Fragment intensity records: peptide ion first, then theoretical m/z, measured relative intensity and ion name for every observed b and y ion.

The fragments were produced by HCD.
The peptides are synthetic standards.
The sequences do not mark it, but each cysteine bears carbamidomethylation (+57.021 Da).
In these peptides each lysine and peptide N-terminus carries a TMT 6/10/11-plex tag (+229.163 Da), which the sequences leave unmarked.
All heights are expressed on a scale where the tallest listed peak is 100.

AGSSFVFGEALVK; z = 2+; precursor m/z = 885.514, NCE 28
301.207(32) [b1] 358.229(11) [b2] 376.276(100) [y1] 445.261(20) [b3] 475.344(42) [y2]
532.293(24) [b4] 588.428(24) [y3] 659.465(36) [y4] 679.361(33) [b5] 778.430(65) [b6]
788.508(9) [y5] 845.529(42) [y6] 925.498(33) [b7] 982.520(7) [b8] 992.598(44) [y7]
1091.666(12) [y8] 1111.562(22) [b9] 1182.599(15) [b10] 1238.735(7) [y9] 1295.683(15) [b11]
1325.767(4) [y10] 1394.752(23) [b12] 1412.799(4) [y11] 1469.820(6) [y12]

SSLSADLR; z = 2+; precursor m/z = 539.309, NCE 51
175.119(84) [y1] 288.203(100) [y2] 317.202(17) [b1] 403.230(2) [y3] 404.234(30) [b2]
517.318(15) [b3] 604.350(16) [b4] 674.383(1) [y6] 675.387(4) [b5] 790.414(7) [b6]

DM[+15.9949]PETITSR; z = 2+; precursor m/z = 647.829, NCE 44
175.119(71) [y1] 262.151(21) [y2] 345.197(100) [b1] 363.199(11) [y3] 476.283(15) [y4]
492.233(16) [b2] 577.330(30) [y5] 706.373(4) [y6] 718.328(4) [b4] 803.426(30) [y7]
819.376(3) [b5] 932.460(2) [b6]

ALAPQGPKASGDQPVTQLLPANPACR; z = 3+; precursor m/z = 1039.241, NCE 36
175.119(9) [y1] 301.207(32) [b1] 335.150(3) [y2] 393.190(2) [y7^2] 414.291(49) [b2]
485.328(73) [b3] 503.239(22) [y4] 582.381(2) [b4] 611.390(12) [b8^2] 617.282(7) [y5]
646.908(10) [b9^2] 688.320(5) [y6] 690.424(8) [b10^2] 710.440(10) [b5] 718.935(4) [b11^2]
767.461(9) [b6] 776.448(88) [b12^2] 785.372(100) [y7] 840.478(46) [b13^2] 889.004(9) [b14^2]
898.456(29) [y8] 938.538(21) [b15^2] 989.062(11) [b16^2] 1011.540(18) [y9] 1053.091(22) [b17^2]
1109.633(22) [b18^2] 1139.599(16) [y10] 1166.175(16) [b19^2] 1175.131(7) [y20^2] 1203.642(13) [y21^2]
1221.772(2) [b8] 1240.647(26) [y11] 1267.671(3) [y22^2] 1292.809(2) [b9] 1307.242(4) [b22^2]
1316.197(31) [y23^2] 1339.715(5) [y12] 1351.716(9) [y24^2] 1408.258(4) [y25^2] 1436.768(26) [y13]
1471.302(3) [b25^2] 1551.890(4) [b12] 1564.826(22) [y14] 1679.948(5) [b13] 1736.875(3) [y16]
1823.907(4) [y17] 1894.944(2) [y18]

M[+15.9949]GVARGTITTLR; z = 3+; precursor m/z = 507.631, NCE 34
175.119(100) [y1] 288.203(7) [y2] 380.720(14) [b5^2] 381.229(4) [y7^2] 389.251(11) [y3]
434.227(4) [b2] 490.298(46) [y4] 516.297(11) [b8^2] 533.295(11) [b3] 566.821(11) [b9^2]
572.844(79) [y11^2] 603.382(21) [y5] 604.333(7) [b4] 617.345(39) [b10^2] 673.887(25) [b11^2]
704.430(7) [y6] 761.452(39) [y7]

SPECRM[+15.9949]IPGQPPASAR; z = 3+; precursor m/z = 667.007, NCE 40
175.119(40) [y1] 246.156(5) [y2] 251.143(4) [y5^2] 299.669(10) [y6^2] 317.202(33) [b1]
333.188(3) [y3] 404.225(4) [y4] 414.255(1) [b2] 430.218(30) [b5^2] 440.735(4) [y9^2]
501.278(50) [y5] 503.736(3) [b6^2] 543.298(44) [b3] 560.278(5) [b7^2] 598.331(59) [y6]
637.315(4) [b9^2] 701.344(13) [b10^2] 703.328(9) [b4] 726.389(5) [y7] 728.861(2) [y13^2]
749.871(2) [b11^2] 783.411(15) [y8] 798.397(1) [b12^2] 841.909(1) [y15^2] 859.429(2) [b5]
880.464(100) [y9] 993.548(18) [y10]

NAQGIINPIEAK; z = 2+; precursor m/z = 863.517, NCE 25
344.213(35) [b1] 376.276(52) [y1] 415.250(38) [b2] 447.313(84) [y2] 450.771(2) [y6^2]
543.309(57) [b3] 576.355(34) [y3] 600.330(21) [b4] 656.395(2) [y10^2] 689.440(5) [y4]
691.914(3) [y11^2] 713.414(78) [b5] 786.492(100) [y5] 826.498(81) [b6] 900.535(85) [y6]
940.541(90) [b7] 1013.619(56) [y7] 1126.703(8) [y8] 1150.678(19) [b9] 1183.725(33) [y9]
1279.721(37) [b10] 1311.783(19) [y10] 1350.758(17) [b11] 1382.820(15) [y11]

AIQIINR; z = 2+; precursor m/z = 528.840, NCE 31
175.119(87) [y1] 289.162(9) [y2] 301.207(45) [b1] 402.246(9) [y3] 414.291(31) [b2]
515.330(12) [y4] 542.350(83) [b3] 643.389(25) [y5] 655.434(100) [b4] 756.473(34) [y6]
768.518(49) [b5] 882.561(38) [b6]

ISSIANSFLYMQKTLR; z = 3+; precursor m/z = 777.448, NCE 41
175.119(78) [y1] 288.203(12) [y2] 343.254(73) [b1] 389.251(17) [y3] 430.286(45) [b2]
517.318(81) [b3] 584.839(18) [y7^2] 630.402(87) [b4] 641.381(9) [y8^2] 701.440(100) [b5]
714.915(7) [y9^2] 746.509(14) [y4] 758.431(15) [y10^2] 815.482(67) [b6] 874.567(29) [y5]
902.514(60) [b7] 907.513(9) [y13^2] 971.547(8) [b13^2] 994.545(33) [y15^2] 1005.608(42) [y6]
1049.583(32) [b8] 1078.613(16) [b15^2] 1162.667(19) [b9] 1168.671(60) [y7] 1281.755(35) [y8]
1428.823(15) [y9] 1515.855(18) [y10] 1629.898(12) [y11] 1700.936(13) [y12]

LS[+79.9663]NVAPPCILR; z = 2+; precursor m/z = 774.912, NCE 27
175.119(16) [y1] 288.203(3) [y2] 343.254(14) [b1] 401.287(2) [y3] 510.253(15) [b2]
624.296(5) [b3] 658.370(4) [y5] 723.364(30) [b4] 755.423(100) [y6] 794.401(79) [b5]
826.460(30) [y7] 925.529(6) [y8] 1039.572(16) [y9] 1148.537(2) [b8] 1206.570(2) [y10]
1374.705(2) [b10]

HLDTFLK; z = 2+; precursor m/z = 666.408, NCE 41
367.229(100) [b1] 376.276(82) [y1] 480.313(26) [b2] 489.360(42) [y2] 595.340(87) [b3]
636.428(25) [y3] 696.388(27) [b4] 737.476(45) [y4] 843.456(19) [b5] 852.503(30) [y5]
956.540(10) [b6] 965.587(24) [y6]

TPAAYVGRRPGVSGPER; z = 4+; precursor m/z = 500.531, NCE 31
175.119(58) [y1] 201.111(1) [y3^2] 273.138(2) [y5^2] 331.218(16) [b1] 389.883(2) [y11^3]
399.709(4) [y8^2] 401.238(15) [b9^3] 422.906(4) [y12^3] 452.596(2) [b11^3] 458.236(9) [y4]
477.260(3) [y13^3] 477.759(3) [y9^2] 485.619(2) [b12^3] 499.308(26) [b3] 514.630(5) [b13^3]
523.303(2) [b8^2] 533.637(35) [b14^3] 545.268(22) [y5] 555.810(2) [y10^2] 556.969(26) [y16^3]
565.988(7) [b15^3] 570.345(60) [b4] 584.321(5) [y11^2] 601.354(7) [b9^2] 609.002(100) [b16^3]
633.855(3) [y12^2] 644.336(3) [y6] 701.358(2) [y7] 715.387(3) [y13^2] 733.408(27) [b5]
798.410(15) [y8] 834.950(4) [y16^2]